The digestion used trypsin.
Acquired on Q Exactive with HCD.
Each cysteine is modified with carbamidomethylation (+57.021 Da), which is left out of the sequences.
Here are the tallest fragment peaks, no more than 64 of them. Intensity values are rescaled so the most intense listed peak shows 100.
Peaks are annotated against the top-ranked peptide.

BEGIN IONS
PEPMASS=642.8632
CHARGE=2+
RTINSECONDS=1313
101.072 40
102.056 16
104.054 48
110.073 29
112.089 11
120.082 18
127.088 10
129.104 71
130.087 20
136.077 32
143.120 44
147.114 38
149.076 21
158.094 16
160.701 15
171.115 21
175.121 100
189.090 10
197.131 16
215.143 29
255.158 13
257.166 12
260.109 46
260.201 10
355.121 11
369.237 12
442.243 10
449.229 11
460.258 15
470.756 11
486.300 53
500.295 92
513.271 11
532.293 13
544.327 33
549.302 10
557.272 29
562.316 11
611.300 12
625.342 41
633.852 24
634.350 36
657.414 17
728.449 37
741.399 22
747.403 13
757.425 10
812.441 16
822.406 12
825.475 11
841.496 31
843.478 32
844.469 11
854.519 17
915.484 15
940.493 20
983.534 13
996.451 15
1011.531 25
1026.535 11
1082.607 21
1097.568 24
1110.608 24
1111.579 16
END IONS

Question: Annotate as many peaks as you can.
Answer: 175.121 (y1 +R) | 544.327 (y5) | 657.414 (y6 +I) | 728.449 (y7 +A) | 843.478 (y8 +D) | 500.295 (y9++ +R) | 171.115 (b2 +GI) | 442.243 (b4 +DR) | 557.272 (b5 +D) | 741.399 (b7 +AI) | 812.441 (b8 +A) | 940.493 (b9 +Q) | 470.756 (b9++) | 1011.531 (b10 +A) | 1110.608 (b11 +V) | 158.094 (y1-NH3) | 257.166 (y2-NH3) | 825.475 (y8-H2O) | 1097.568 (y10-NH3) | 549.302 (y10-NH3++) | 143.120 (a2) | 983.534 (a10) | 1082.607 (a11) | 633.852 (p-H2O++) | 634.350 (p-NH3++) | 101.072 (Imm-Q) | 112.089 (Imm-R-NH3)

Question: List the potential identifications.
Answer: GIDRDAIAQAVR - 99%

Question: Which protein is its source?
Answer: Transketolase (TKT, P29401), residues 606 to 617.

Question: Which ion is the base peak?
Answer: The peak at m/z 175.121 comes from y1, that is, the last residue (R), charge 1+.

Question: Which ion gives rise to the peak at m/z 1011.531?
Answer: The ion b10 gives the peak at m/z 1011.531; it corresponds to the first 10 residues (GIDRDAIAQA), charge 1+.